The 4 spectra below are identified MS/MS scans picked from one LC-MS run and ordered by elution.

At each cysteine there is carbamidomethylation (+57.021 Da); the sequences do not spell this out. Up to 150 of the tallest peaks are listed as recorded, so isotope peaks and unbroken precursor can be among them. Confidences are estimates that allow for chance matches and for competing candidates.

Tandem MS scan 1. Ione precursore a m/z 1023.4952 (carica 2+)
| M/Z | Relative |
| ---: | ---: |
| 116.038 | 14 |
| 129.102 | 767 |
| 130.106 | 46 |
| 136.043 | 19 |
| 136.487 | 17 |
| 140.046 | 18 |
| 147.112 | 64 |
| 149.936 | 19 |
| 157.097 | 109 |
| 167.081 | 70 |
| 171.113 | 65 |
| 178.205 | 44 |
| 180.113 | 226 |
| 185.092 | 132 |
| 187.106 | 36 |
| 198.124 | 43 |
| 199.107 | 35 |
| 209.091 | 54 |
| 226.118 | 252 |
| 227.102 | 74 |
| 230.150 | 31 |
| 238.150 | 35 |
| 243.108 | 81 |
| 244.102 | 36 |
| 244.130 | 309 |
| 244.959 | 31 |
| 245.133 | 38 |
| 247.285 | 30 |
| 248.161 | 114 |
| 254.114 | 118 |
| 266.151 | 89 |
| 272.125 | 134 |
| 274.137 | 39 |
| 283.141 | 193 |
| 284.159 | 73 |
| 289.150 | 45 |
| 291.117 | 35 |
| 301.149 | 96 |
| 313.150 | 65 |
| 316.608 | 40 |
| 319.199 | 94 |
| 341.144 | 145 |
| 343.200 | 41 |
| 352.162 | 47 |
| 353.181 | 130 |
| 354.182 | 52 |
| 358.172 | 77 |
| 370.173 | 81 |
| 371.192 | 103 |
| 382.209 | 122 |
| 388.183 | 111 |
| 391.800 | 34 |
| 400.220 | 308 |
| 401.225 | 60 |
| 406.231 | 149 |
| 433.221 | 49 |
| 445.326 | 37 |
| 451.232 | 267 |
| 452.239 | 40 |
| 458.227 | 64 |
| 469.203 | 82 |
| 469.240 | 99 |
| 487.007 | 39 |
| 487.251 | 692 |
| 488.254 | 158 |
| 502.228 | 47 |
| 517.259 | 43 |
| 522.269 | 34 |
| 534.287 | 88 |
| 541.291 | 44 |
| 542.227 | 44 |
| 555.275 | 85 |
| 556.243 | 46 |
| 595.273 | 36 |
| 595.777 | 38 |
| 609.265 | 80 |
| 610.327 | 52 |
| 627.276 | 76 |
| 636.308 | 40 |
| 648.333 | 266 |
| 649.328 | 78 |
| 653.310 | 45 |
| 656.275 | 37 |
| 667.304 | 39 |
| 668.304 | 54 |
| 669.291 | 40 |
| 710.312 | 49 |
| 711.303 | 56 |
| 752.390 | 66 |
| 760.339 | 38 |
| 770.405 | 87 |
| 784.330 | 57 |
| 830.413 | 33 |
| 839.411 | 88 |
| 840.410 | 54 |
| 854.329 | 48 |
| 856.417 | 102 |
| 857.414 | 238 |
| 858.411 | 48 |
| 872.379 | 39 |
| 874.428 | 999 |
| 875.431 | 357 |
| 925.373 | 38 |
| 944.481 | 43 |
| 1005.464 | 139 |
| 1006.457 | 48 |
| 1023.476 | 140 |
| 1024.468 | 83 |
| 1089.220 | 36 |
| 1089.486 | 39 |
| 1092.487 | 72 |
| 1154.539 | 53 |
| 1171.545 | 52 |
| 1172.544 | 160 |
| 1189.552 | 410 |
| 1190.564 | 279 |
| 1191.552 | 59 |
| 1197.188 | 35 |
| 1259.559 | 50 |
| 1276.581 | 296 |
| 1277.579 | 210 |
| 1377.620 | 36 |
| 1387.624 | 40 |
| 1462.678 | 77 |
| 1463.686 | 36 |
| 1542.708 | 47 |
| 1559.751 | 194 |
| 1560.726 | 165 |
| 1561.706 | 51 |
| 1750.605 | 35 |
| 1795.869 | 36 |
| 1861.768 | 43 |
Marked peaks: 874.428 = y8; 129.102 = a2; 487.251 = b5; 1189.552 = y11; 875.431 = y8+i; 244.130 = a3; 400.220 = b4; 1276.581 = y12; 1190.564 = y11+i; 648.333 = y6; 857.414 = y8-17; 1277.579 = y12+i; 1559.751 = y15; 1172.544 = b12; 488.254 = b5+i; 406.231 = y4; 341.144 = int(PEN); 1005.464 = y9; 272.125 = b3; 185.092 = int(SP); 382.209 = b4-18; 254.114 = b3-18; 248.161 = y2; 388.183 = int(GDKS); 157.097 = b2; 371.192 = int(SPSV); 856.417 = y8-18; 469.240 = b5-18; 301.149 = int(GDK); 319.199 = y3; 266.151 = int(PSV-18); 839.411 = b9-18; 534.287 = y5; 770.405 = b8; 555.275 = int(PSVSPS); 469.203 = int(PENQ); 243.108 = int(NQ); 1462.678 = y14; 627.276 = int(PENQSA); 227.102 = int(PE); 284.159 = int(PSV); 1092.487 = y10; 167.081 = int(SP-18); 752.390 = b8-18; 147.112 = y1; 401.225 = b4+i; 840.410 = b9-18+i; 209.091 = int(PE-18); 1154.539 = b12-18; 1171.545 = y11-18; 1259.559 = y12-17; 858.411 = y8-17+i; 1542.708 = y15-17; 130.106 = a2+i; 542.227 = int(PSMPE); 517.259 = y5-17; 595.777 = y11(2+)+i; 245.133 = a3+i; 760.339 = y7-17; 656.275 = int(PSMPEN); 187.106 = int(SV); 595.273 = y11(2+); 1463.686 = y14+i; 199.107 = int(PE-28); 230.150 = y2-18
Best candidate: VGDKSPSVSPSMPENQSATK (near certain, 99%)

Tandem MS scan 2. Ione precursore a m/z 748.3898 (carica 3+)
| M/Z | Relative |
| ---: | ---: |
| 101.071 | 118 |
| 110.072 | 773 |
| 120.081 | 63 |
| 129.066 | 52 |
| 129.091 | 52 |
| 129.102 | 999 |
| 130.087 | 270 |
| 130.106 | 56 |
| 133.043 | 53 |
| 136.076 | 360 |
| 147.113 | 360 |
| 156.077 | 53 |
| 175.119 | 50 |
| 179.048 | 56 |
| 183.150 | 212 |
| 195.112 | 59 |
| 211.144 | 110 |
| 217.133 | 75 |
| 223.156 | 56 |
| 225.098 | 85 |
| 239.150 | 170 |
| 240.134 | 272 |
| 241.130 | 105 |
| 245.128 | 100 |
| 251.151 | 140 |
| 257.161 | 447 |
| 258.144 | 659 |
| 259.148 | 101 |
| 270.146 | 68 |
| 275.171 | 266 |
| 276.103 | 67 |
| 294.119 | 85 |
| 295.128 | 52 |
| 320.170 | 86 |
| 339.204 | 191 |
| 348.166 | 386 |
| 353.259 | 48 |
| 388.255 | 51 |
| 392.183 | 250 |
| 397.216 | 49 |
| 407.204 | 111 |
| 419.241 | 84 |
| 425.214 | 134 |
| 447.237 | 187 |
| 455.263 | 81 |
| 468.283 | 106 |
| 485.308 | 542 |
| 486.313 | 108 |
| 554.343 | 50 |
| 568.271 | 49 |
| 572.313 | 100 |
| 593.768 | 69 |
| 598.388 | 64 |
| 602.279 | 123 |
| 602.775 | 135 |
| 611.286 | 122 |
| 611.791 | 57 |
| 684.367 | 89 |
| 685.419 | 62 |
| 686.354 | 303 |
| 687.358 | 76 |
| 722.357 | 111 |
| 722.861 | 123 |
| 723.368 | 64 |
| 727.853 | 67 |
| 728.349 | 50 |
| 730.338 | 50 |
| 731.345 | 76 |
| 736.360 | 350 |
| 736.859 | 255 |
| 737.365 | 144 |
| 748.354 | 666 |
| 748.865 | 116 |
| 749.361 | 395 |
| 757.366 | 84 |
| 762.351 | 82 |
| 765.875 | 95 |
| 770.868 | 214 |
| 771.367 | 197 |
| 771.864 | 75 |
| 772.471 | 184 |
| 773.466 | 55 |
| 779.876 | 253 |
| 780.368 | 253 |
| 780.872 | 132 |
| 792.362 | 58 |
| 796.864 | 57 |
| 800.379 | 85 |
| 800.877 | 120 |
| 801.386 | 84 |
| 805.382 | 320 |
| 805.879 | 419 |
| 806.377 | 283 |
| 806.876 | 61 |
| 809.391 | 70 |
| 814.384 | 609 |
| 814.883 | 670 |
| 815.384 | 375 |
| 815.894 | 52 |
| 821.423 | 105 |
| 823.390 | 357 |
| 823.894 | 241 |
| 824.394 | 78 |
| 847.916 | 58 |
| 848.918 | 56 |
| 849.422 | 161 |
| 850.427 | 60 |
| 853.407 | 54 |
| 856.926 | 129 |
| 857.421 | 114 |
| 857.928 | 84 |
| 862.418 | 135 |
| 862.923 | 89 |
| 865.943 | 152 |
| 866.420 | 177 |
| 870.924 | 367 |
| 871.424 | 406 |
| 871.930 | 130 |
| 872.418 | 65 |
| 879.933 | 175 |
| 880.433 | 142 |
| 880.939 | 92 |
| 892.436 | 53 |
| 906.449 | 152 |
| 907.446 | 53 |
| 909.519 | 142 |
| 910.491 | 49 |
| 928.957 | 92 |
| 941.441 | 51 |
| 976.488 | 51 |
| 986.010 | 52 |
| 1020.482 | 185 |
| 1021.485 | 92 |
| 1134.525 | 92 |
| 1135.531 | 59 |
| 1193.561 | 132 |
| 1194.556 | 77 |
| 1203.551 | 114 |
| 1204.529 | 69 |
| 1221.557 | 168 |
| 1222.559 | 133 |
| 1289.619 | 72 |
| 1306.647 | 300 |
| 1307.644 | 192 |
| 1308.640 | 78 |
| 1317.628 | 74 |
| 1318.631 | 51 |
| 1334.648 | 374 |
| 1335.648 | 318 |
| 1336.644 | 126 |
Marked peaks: 129.102 = y1-18; 110.072 = immonium H; 814.883 = b15-17(2+); 258.144 = y2-17; 814.384 = b15-18(2+); 485.308 = y4; 257.161 = y2-18; 871.424 = b16-18(2+)+i; 815.384 = b15-17(2+)+i; 1334.648 = b12; 870.924 = b16-18(2+); 147.113 = y1; 136.076 = immonium Y; 823.390 = b15(2+); 736.360 = b13(2+); 1335.648 = b12+i; 686.354 = b6; 1306.647 = a12; 130.087 = y1-17; 275.171 = y2; 736.859 = b13(2+)+i; 779.876 = b14(2+); 823.894 = b15(2+)+i; 770.868 = b14-18(2+); 183.150 = int(LP-28); 771.367 = b14-18(2+)+i; 1307.644 = a12+i; 339.204 = int(PIQ); 1020.482 = b9; 772.471 = y7; 879.933 = b16(2+); 1221.557 = b11; 849.422 = b7; 906.449 = b8; 737.365 = b13(2+)+2i; 909.519 = y8; 880.433 = b16(2+)+i; 251.151 = int(LH); 602.775 = b11-17(2+); 425.214 = b7(2+); 1222.559 = b11+i; 1193.561 = a11; 871.930 = b16-18(2+)+2i; 1336.644 = b12+2i; 602.279 = b11-18(2+); 611.286 = b11(2+); 101.071 = immonium Q; 1203.551 = b11-18; 211.144 = int(LP); 486.313 = y4+i; 468.283 = y4-17; 241.130 = b2-17; 821.423 = a7; 259.148 = y2-17+i; 572.313 = b5; 1021.485 = b9+i; 1134.525 = b10; 880.939 = b16(2+)+2i; 225.098 = int(HS); 455.263 = y8(2+); 824.394 = b15(2+)+2i; 1308.640 = a12+2i; 1194.556 = a11+i; 687.358 = b6+i; 771.864 = b14-18(2+)+2i; 1317.628 = b12-17; 1204.529 = b11-17; 727.853 = b13-17(2+); 598.388 = y5; 685.419 = y6; 850.427 = b7+i; 1135.531 = b10+i; 611.791 = b11(2+)+i; 130.106 = y1-18+i; 223.156 = int(LH-28); 907.446 = b8+i; 976.488 = b18-17(2+); 1318.631 = b12-17+i; 388.255 = y3; 728.349 = b13-17(2+)+i
Best candidate: TRISNNYGNNSLHSSLPIQK (near certain, 99%)

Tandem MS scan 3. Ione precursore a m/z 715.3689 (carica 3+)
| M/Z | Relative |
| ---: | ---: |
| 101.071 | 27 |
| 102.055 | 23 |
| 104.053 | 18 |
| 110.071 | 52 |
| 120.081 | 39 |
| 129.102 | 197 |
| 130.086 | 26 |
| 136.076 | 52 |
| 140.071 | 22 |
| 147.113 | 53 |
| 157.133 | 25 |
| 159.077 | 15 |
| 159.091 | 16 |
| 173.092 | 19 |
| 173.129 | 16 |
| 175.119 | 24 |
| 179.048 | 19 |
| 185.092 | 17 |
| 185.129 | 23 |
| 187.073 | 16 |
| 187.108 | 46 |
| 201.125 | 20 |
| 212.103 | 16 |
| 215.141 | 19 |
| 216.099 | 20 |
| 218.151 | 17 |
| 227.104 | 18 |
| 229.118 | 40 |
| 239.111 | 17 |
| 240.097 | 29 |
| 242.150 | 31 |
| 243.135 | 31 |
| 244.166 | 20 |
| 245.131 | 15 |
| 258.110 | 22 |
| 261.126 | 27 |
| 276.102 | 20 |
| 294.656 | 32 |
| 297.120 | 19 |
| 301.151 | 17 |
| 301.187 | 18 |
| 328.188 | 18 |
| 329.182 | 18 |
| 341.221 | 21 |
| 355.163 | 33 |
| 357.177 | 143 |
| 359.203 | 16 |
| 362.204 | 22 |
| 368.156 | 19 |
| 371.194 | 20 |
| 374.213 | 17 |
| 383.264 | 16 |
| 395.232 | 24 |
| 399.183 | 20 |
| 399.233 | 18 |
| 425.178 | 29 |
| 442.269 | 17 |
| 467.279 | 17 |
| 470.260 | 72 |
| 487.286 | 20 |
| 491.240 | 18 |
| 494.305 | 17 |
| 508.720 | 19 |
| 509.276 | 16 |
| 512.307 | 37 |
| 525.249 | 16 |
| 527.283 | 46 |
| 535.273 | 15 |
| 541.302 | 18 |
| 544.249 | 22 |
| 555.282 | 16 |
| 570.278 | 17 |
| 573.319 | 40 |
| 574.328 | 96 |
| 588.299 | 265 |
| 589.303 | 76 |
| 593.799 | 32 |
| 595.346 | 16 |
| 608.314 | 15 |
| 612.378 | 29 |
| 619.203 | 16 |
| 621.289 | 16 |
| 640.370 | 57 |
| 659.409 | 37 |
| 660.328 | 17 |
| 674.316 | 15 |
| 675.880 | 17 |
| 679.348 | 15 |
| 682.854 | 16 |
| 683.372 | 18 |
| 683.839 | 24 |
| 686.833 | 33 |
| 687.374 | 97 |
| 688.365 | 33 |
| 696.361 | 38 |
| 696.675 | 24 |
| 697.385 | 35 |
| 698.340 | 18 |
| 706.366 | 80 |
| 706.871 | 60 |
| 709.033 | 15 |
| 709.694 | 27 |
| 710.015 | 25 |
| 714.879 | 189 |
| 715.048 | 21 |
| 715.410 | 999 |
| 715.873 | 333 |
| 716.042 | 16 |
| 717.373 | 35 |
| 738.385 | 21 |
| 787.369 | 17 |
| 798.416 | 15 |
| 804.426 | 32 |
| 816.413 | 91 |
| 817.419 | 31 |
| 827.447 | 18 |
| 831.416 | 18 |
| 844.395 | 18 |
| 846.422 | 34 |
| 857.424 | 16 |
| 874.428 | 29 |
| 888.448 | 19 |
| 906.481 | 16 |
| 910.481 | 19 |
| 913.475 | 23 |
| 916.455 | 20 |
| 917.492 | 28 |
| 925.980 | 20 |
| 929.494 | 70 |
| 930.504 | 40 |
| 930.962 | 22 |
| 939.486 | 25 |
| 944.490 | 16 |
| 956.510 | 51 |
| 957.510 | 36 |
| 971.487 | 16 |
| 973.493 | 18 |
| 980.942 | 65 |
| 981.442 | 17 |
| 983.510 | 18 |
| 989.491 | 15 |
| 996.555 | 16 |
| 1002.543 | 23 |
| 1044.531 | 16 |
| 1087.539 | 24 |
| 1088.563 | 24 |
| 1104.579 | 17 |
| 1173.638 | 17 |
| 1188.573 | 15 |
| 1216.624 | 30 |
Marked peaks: 588.299 = y5; 129.102 = y1-18; 687.374 = y6; 816.413 = y7; 589.303 = y5+i; 470.260 = int(QIEV); 929.494 = y8; 147.113 = y1; 956.510 = b9; 930.504 = y8+i; 957.510 = b9+i; 355.163 = int(PEQ); 294.656 = y5(2+); 817.419 = y7+i; 612.378 = b6; 101.071 = immonium Q; 709.694 = precursor-17(3+); 130.086 = y1-17; 939.486 = b9-17; 1087.539 = b10; 102.055 = immonium E; 362.204 = y3; 371.194 = int(QIE); 173.092 = y3-17(2+); 491.240 = y4; 827.447 = b8; 104.053 = immonium M; 570.278 = y5-18; 595.346 = b6-17; 608.314 = b11(2+); 535.273 = b10-18(2+); 798.416 = y7-18; 1188.573 = y10
Best candidate: VKLAAENTEMQIEVPEQSK (near certain, 99%)

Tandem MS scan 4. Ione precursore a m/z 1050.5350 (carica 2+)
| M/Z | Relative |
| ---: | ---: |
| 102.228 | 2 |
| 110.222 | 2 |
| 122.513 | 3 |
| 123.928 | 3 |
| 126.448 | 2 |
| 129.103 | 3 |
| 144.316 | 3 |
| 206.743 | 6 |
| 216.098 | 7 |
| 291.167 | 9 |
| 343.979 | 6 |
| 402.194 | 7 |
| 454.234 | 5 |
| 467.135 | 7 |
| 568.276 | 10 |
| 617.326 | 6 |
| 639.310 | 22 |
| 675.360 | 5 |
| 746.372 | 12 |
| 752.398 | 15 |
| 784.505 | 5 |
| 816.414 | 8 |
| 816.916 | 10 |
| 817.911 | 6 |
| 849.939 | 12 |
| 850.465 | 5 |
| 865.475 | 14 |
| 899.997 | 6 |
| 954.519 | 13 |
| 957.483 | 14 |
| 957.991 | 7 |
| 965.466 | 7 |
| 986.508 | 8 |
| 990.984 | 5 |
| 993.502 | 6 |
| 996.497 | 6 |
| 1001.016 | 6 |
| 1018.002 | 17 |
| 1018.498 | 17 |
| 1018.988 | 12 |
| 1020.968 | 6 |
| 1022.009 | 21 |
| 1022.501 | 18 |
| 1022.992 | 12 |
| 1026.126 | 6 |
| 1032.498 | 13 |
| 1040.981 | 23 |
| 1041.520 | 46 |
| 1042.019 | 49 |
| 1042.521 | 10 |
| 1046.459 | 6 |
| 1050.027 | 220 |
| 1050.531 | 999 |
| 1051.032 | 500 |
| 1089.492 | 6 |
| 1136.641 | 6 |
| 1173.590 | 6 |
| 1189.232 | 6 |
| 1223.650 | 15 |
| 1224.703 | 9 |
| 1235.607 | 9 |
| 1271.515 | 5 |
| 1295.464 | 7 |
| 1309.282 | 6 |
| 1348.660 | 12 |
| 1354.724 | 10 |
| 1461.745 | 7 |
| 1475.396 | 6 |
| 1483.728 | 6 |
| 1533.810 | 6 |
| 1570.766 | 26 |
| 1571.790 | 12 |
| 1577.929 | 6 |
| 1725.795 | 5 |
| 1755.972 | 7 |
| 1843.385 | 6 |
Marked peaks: 1050.531 = precursor(2+); 1051.032 = precursor(2+)+i; 1042.019 = precursor-18(2+)+i; 1041.520 = precursor-18(2+); 1570.766 = y15; 639.310 = y6; 752.398 = y7; 1223.650 = y12; 865.475 = y8; 957.483 = y18(2+); 849.939 = y16(2+); 1348.660 = b13; 746.372 = b7; 1042.521 = precursor-18(2+)+2i; 568.276 = y5; 1354.724 = y13; 1235.607 = b12; 291.167 = y3; 216.098 = int(SQ); 402.194 = b4; 957.991 = y18(2+)+i; 1461.745 = b14; 1136.641 = y11; 617.326 = b6; 1001.016 = y19(2+); 1483.728 = y14; 454.234 = y4; 129.103 = y1-18
Best candidate: VSSQKSEMSSALLLANYGSK (near certain, 99%)

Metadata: Recorded for this sample: run type: standard. Note that fragmentation was by HCD. Material: synthetic peptides.